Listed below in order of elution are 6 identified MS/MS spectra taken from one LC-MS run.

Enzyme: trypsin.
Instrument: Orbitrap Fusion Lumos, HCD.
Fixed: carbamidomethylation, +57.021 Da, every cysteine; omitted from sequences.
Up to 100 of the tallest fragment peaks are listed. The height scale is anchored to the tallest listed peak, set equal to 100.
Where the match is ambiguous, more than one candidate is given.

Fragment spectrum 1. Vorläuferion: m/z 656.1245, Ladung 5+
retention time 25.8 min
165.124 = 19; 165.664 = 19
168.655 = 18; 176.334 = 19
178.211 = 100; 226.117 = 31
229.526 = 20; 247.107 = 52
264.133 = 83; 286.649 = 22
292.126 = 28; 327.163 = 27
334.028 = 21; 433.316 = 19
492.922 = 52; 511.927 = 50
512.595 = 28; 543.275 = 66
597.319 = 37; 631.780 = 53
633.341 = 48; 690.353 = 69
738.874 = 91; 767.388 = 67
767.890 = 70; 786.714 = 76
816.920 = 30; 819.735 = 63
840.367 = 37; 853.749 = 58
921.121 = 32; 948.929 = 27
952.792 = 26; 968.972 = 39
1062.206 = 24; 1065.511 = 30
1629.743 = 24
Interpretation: QYPQTTTVVEGHTDSVGPDAYNQKLSERR [90%]
Measured neutral mass: 3275.586 Da
Ions assigned: internal-PQ 226.117 | a2 264.133 | b2 292.126 | internal-PQT 327.163 | y12+++ 492.922 | y13+++ 511.927 | y9++ 597.319 | y11++ 690.353 | y12++ 738.874 | y13++ 767.388 | y13++ isotope 767.890 | y21+++ 786.714 | y14++ 816.920 | y22+++ 819.735 | y19++ 1065.511

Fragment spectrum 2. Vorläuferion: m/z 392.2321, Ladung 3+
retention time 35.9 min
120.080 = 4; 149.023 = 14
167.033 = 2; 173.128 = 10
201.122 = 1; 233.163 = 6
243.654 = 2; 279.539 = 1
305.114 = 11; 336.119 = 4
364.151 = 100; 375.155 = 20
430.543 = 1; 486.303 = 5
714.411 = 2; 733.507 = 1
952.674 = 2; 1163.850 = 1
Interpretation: SLFIIDPNKK [90%]
Measured neutral mass: 1173.674 Da
Ions assigned: imm(F) 120.080 | a2 173.128 | b2 201.122 | y4++ 243.654 | y4 486.303 | y6 714.411

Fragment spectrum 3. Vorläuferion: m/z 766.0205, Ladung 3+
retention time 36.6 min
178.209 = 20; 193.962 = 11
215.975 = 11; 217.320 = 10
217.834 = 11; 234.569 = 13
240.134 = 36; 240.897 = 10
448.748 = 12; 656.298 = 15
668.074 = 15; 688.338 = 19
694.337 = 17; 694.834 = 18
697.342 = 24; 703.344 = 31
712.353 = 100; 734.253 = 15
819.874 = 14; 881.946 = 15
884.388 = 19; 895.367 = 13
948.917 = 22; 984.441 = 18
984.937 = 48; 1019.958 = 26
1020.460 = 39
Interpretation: ASVAAEEFLEHANQEAEHADK [90%]
Measured neutral mass: 2295.040 Da
Ions assigned: b3-H2O 240.134 | y14++ 819.874 | y15++ 884.388 | y16++ 948.917 | y17++ 984.441 | y18++ 1019.958 | y18++ isotope 1020.460

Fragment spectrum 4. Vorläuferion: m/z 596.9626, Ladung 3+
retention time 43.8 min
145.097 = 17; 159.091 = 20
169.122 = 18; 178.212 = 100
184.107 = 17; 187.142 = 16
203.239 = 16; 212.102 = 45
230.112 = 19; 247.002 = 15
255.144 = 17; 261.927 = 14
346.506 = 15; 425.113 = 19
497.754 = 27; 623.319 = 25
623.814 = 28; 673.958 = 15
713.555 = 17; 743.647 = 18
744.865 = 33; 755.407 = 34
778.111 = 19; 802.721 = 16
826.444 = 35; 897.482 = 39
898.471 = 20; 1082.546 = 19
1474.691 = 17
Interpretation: AGTAGWYNAAAFDKFAK [90%]
Measured neutral mass: 1787.866 Da
Ions assigned: imm(W) 159.091 | b3-H2O 212.102 | b3 230.112 | y11++ 623.319 | y13++ 744.865 | y6 755.407 | y7 826.444 | y8 897.482

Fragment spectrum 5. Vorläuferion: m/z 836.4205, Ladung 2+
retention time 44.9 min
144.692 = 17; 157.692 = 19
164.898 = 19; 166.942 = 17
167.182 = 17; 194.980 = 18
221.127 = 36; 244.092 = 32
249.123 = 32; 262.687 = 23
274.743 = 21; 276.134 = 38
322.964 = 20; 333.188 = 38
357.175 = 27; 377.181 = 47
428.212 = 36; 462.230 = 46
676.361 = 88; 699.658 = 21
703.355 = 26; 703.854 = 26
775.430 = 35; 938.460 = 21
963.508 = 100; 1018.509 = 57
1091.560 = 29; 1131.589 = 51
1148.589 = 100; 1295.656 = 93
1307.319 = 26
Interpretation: TFQFGQSTVTLETGR [99%]
Measured neutral mass: 1670.826 Da
Ions assigned: a2 221.127 | b2 249.123 | internal-FQ 276.134 | y3 333.188 | b3 377.181 | y4 462.230 | y6 676.361 | y13-H2O++ 703.355 | y13-NH3++ 703.854 | y7 775.430 | y9 963.508 | y10 1091.560 | y11 1148.589 | y12 1295.656

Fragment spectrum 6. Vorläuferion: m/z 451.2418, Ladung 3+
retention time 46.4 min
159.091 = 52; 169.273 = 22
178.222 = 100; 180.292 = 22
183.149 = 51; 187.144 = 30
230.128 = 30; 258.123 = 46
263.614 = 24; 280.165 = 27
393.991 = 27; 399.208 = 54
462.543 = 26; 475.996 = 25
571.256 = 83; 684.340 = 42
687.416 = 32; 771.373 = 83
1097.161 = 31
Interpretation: WAIPISLGDSHR [90%]
Measured neutral mass: 1350.704 Da
Ions assigned: imm(W) 159.091 | a2 230.128 | b2 258.123 | y3 399.208 | y5 571.256 | y6 684.340 | y7 771.373